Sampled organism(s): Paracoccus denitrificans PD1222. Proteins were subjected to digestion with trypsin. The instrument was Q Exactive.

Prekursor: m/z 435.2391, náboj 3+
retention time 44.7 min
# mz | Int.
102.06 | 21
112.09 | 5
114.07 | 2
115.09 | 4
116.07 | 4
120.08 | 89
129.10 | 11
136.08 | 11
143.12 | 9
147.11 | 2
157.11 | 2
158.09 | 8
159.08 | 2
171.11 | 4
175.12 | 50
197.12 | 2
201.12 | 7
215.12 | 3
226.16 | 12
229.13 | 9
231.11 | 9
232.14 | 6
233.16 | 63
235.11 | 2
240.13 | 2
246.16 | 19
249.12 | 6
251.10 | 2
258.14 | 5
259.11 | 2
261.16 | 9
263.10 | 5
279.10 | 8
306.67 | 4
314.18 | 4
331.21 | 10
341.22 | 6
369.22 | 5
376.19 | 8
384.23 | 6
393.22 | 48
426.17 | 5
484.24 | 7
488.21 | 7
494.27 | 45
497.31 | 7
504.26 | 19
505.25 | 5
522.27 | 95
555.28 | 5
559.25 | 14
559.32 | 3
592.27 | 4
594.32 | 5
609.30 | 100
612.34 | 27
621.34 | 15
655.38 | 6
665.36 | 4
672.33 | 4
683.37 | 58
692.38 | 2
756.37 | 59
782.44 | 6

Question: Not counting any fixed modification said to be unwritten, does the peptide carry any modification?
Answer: Nope.

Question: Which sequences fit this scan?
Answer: KPTGIDAVEFAR - 0.99

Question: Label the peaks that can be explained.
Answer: y1 +R = 175.12, y2 +A = 246.16, y3 +F = 393.22, y3^2 = 197.12, y4 +E = 522.27, y5 +V = 621.34, y6 +A = 692.38, b2 +KP = 226.16, b4 +TG = 384.23, b5 +I = 497.31, b6 +D = 612.34, b6^2 = 306.67, b7 +A = 683.37, b8 +V = 782.44, y1-H2O = 157.11, y1-NH3 = 158.09, y2-NH3 = 229.13, y4-H2O = 504.26, b6-H2O = 594.32, b7-H2O = 665.36, a7 = 655.38, internal GI-CO = 143.12, internal TG = 159.08, internal GI = 171.11, internal PTGI = 369.22, internal PTGID = 484.24, internal PTGIDA = 555.28, imm. E = 102.06, imm. R-NH3 = 112.09, imm. F = 120.08

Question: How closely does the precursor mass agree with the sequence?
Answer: Calculated m/z: 435.2383; error: +1.7 ppm.